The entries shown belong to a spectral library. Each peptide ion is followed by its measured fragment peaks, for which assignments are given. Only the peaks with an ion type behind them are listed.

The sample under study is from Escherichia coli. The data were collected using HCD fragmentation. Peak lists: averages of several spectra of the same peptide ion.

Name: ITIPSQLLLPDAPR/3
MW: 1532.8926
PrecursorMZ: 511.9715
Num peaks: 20
175.12 106 y1
187.14 49 a2
197.13 72 b2-H2O
215.14 77 b2
255.15 82 y2-NH3
272.17 74 y2
278.15 287 y5^2
295.14 61 int. PSQ-H2O
310.21 65 b3-H2O
313.15 115 int. PSQ
343.21 423 y3
458.24 160 y4
555.29 999 y5
622.36 158 b6-H2O
640.37 134 b6
668.37 209 y6
735.44 203 b7-H2O
753.45 118 b7
781.46 123 y7
848.53 54 b8-H2O
Match confidence: 99%

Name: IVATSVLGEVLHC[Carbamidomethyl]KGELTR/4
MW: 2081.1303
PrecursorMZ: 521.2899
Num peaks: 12
175.12 594 y1
185.16 999 a2
213.16 453 b2
500.75 208 y8^2
557.30 176 y9^2
575.32 166 y5
606.83 351 y10^2
699.86 438 y12^2
700.36 745 y12^2 M+1
756.40 498 y13^2
849.45 267 y15^2
863.44 409 y7
Match confidence: 99%